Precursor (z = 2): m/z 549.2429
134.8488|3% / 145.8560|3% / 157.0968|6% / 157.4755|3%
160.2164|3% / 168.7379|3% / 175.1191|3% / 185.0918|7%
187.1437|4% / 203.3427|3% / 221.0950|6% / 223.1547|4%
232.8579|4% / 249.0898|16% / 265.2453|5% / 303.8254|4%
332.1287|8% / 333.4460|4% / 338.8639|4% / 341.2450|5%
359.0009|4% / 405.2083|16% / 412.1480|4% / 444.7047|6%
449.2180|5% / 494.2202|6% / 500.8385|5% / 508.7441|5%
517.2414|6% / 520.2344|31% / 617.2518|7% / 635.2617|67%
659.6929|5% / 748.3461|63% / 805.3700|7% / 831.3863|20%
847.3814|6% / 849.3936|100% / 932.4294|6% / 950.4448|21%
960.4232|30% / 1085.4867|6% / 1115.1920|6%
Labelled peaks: 175.1191 (y1 +R) | 405.2083 (y3 +TE) | 520.2344 (y4 +D) | 635.2617 (y5 +D) | 748.3461 (y6 +L) | 849.3936 (y7 +T) | 950.4448 (y8 +T) | 249.0898 (b2 +M(ox)T) | 617.2518 (y5-H2O) | 831.3863 (y7-H2O) | 932.4294 (y8-H2O) | 185.0918 (b2-CH4SO) | 332.1287 (b3-H2O) | 221.0950 (a2) | 517.2414 (precursor-CH4SO^2+)
Best hit: M(ox)TTLDDTER
Estimated confidence: 99%
Close rivals: -
Mods: oxidation on M1
Elemental formula: C42H72N12O20S
Theoretical neutral mass: 1096.4707 Da
Explained intensity: 71%
Order taken from the database: T7-E8

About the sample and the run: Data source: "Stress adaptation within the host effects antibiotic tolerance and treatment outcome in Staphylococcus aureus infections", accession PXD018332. Sampled organism(s): Staphylococcus aureus. Sample conditions: extract: insoluble protein fraction, trypsin digest. Digest: trypsin. Run on Q Exactive.